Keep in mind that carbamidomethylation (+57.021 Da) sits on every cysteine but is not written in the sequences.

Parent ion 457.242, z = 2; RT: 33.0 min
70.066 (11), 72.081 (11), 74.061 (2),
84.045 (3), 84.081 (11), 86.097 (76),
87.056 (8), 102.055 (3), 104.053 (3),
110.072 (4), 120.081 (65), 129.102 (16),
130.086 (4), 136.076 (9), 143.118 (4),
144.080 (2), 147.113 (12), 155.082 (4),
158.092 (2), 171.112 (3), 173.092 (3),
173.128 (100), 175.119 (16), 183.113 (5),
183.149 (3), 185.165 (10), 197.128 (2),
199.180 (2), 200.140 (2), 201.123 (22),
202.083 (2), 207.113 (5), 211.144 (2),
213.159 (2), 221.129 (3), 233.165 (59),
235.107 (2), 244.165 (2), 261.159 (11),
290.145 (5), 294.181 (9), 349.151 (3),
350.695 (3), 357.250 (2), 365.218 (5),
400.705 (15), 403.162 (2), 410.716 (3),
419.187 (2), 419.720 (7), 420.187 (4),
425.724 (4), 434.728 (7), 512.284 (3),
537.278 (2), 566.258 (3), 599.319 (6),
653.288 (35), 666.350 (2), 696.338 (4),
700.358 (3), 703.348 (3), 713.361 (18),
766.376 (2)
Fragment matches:
immonium K-NH3 84.081
immonium L/I 86.097
immonium N 87.056
immonium F 120.081
y1-H2O 129.102
y1-NH3 130.086
y1 147.113
a2 173.128
b2-H2O 183.113
b2 201.123
NS internal 202.083
SF-CO internal 207.113
SF internal 235.107
y2 294.181
NSF internal 349.151
y3 365.218
NSFA internal 420.187
y4 512.284
y5 599.319
y6-NH3 696.338
y6 713.361
Suggested sequence: SLNSFAFK - almost certain, 99%
Mods: none
Formula: C43H64N10O12
Calculated mass: 912.4705 Da
Share of listed intensity explained: 58%
Bond coverage: 6 of 7
From protein: GH16 domain-containing protein (PSYICH_LOCUS6315, A0A9P0CW18)
Organism: Psylliodes chrysocephalus
Neutral mass: 912.469 Da

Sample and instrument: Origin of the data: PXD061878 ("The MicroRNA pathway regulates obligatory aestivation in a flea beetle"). Sample: Psylliodes chrysocephalus. Experimental condition: material: whole body, adult females (pool of 4). The enzyme used for digestion was trypsin. Mass spectrometer: Q Exactive. Fragmentation method: HCD.